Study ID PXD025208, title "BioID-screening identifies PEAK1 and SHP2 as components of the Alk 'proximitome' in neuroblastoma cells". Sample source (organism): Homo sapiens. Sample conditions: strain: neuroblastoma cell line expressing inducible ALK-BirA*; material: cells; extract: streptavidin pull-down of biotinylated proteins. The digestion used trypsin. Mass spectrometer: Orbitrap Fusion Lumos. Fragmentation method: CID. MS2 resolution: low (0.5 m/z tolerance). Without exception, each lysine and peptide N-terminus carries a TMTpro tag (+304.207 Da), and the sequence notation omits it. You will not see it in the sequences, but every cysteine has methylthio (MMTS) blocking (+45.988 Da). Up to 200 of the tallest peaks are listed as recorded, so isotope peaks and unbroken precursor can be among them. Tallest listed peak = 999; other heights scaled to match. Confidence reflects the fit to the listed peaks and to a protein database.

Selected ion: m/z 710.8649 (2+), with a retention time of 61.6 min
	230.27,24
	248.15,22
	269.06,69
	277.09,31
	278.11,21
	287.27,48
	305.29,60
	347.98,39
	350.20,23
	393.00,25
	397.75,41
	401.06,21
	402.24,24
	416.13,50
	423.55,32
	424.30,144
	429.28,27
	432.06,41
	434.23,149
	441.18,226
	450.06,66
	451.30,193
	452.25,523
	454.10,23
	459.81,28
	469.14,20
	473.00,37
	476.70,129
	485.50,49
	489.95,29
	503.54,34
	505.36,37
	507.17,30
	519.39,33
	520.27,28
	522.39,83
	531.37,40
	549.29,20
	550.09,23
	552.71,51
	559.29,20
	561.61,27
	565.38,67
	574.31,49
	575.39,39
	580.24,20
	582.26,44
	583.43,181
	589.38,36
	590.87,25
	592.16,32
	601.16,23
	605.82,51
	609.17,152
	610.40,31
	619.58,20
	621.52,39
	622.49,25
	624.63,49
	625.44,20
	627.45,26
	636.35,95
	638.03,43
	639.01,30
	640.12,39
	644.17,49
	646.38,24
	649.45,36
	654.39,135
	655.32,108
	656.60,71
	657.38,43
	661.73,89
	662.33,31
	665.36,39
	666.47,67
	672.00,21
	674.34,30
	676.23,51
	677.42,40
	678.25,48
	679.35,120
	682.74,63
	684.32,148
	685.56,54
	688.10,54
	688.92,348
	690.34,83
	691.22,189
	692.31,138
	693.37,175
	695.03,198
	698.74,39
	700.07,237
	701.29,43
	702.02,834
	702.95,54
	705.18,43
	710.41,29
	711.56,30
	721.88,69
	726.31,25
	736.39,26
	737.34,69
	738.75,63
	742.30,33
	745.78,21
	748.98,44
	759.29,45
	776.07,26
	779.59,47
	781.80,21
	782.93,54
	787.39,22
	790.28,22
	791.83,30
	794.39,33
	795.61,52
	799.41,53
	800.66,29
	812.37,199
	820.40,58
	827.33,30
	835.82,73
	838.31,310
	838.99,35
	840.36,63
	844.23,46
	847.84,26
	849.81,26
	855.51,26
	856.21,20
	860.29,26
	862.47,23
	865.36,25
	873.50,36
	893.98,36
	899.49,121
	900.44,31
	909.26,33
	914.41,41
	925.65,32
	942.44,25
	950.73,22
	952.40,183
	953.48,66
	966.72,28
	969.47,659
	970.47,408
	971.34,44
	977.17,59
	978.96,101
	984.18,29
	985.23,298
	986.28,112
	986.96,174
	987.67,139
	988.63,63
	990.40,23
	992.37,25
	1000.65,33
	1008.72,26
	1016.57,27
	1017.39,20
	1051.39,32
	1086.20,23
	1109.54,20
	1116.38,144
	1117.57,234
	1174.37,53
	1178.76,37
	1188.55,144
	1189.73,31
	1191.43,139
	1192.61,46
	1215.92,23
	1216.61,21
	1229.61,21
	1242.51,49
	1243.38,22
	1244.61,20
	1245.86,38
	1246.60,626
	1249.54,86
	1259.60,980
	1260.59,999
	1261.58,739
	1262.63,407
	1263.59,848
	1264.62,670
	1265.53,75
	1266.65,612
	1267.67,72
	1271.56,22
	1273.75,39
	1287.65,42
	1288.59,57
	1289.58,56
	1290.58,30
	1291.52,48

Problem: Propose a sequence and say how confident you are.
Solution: FMTQSAFER [0.99]

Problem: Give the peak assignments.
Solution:
- 451.30: y3
- 522.39: y4
- 609.17: y5
- 737.34: y6
- 838.31: y7
- 969.47: y8
- 452.25: b1
- 583.43: b2
- 684.32: b3
- 812.37: b4
- 899.49: b5
- 1117.57: b7
- 1246.60: b8
- 434.23: y3-NH3
- 820.40: y7-H2O
- 794.39: b4-H2O
- 1229.61: b8-NH3
- 424.30: a1
- 952.40: y8-NH3 or b6-H2O
- 702.02: p-H2O++
- 900.44: b5 isotope